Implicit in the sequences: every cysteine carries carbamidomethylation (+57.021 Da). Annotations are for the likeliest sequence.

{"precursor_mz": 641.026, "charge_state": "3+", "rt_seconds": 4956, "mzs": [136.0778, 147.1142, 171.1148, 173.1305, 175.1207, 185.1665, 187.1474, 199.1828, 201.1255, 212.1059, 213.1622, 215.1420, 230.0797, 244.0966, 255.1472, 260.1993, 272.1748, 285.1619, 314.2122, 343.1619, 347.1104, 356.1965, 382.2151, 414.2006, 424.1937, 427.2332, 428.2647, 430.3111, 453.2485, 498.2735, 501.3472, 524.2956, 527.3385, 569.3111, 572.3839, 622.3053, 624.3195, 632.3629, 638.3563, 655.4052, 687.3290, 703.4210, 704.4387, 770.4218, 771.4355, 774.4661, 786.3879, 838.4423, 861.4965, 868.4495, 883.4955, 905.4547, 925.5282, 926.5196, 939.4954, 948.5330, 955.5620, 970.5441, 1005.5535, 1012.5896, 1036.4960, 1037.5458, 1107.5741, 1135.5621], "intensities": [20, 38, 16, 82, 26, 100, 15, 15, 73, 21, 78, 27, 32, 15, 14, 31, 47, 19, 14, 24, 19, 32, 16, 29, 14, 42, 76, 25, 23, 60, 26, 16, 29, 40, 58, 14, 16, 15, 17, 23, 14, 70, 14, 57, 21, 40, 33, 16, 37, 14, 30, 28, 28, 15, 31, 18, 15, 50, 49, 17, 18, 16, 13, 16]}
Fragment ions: 175.1207 (y1), 272.1748 (y2), 428.2647 (y4), 527.3385 (y5), 655.4052 (y6), 770.4218 (y7), 883.4955 (y8), 970.5441 (y9), 201.1255 (b2), 314.2122 (b3), 838.4423 (b8), 255.1472 (y2-NH3), 638.3563 (y6-NH3), 173.1305 (a2)
ID: TVITPDPNLSIDQVGVPR
Estimated confidence: 99%
Mods: none; Chemical formula: C84H141N23O28; Theoretical neutral mass: 1920.0316 Da; Matched intensity: 28%; Bonds covered: 11 of 17; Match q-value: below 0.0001; Source protein: DNA-directed RNA polymerase II subunit RPB1 (POLR2A, P24928)

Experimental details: This one is from Homo sapiens. Sample details: strain: HK-2; material: cells. Peptides were produced with trypsin as the protease. Peptides were fragmented with HCD and the spectra were recorded on Q Exactive.